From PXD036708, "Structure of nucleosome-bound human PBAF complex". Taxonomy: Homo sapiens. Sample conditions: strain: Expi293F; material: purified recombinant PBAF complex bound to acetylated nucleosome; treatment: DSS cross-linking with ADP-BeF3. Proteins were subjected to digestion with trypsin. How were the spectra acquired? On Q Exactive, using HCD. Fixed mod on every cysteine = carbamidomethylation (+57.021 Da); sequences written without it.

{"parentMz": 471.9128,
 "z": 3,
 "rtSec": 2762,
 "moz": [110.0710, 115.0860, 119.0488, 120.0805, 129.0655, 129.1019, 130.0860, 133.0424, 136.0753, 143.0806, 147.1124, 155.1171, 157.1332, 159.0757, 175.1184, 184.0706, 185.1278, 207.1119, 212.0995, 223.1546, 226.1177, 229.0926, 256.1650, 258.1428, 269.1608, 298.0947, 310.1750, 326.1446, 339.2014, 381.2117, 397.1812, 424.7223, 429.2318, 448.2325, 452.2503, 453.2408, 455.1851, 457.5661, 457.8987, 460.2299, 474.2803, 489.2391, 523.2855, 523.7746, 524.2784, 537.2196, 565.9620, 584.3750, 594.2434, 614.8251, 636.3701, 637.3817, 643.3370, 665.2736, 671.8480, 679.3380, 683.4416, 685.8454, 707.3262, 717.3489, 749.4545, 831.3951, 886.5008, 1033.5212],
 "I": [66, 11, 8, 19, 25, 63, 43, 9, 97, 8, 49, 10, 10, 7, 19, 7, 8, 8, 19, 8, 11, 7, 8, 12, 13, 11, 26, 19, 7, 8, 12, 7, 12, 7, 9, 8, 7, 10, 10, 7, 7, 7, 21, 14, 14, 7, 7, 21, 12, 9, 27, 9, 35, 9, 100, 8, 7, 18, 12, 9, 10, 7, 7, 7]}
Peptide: AGGS(-h2o)LCHILAAAYK
Probability: 85%
Could also be: another sequence or form [15%]
Mods: dehydration on S4
Chemical formula: C63H100N18O17S
Monoisotopic mass: 1412.7235 Da
Error: -4.9 ppm
Precursor neutral mass: 1412.717 Da
Residues the ladder does not order: S4-L5, C6-H7
Explained peaks: {"y1 +K": 147.1124, "y2 +Y": 310.1750, "y3 +A": 381.2117, "y4 +A": 452.2503, "y5 +A": 523.2855, "y6 +L": 636.3701, "y7 +I": 749.4545, "y9++ +CH": 523.7746, "y11++ +S(-h2o)L": 614.8251, "y12++ +G": 643.3370, "y13++ +G": 671.8480, "y13+++": 448.2325, "b2 +AG": 129.0655, "b7": 665.2736, "b11": 1033.5212, "y1-H2O": 129.1019, "y1-NH3": 130.0860, "AA-CO internal": 115.0860, "AA internal": 143.0806, "LA-CO internal": 157.1332, "GGS(-h2o) internal": 184.0706, "LA internal": 185.1278, "LAA internal": 256.1650, "CH internal": 298.0947, "H immonium": 110.0710, "C(cam) immonium": 133.0424, "Y immonium": 136.0753, "y9++ isotope": 524.2784}